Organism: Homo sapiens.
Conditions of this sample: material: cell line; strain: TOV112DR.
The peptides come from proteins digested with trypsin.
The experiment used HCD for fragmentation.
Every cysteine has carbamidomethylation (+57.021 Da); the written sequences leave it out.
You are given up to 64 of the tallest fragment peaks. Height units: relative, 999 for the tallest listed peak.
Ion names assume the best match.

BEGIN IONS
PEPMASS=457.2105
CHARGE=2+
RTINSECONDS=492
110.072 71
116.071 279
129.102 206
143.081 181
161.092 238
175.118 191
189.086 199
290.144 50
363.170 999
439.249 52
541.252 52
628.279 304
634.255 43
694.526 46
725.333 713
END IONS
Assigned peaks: y1+ (175.118); y2+ (290.144); y4+ (541.252); y5+ (628.279); y6+ (725.333); y6++ (363.170); b2+ (189.086); a2+ (161.092); Imm-H (110.072)
Top hit: STPSNHDR (very strong, 99%)
Formula: C35H56N14O15
Mass error: +1.6 ppm
Share of listed intensity explained: 78%
Cleavages seen: 5 of 7
Protein match: Partitioning defective 3 homolog (PARD3, Q8TEW0)
Protein positions: 1146-1153
Species: Homo sapiens
Precursor neutral mass: 912.406 Da
Order not fixed by the main ion series: S1-T2, N5-H6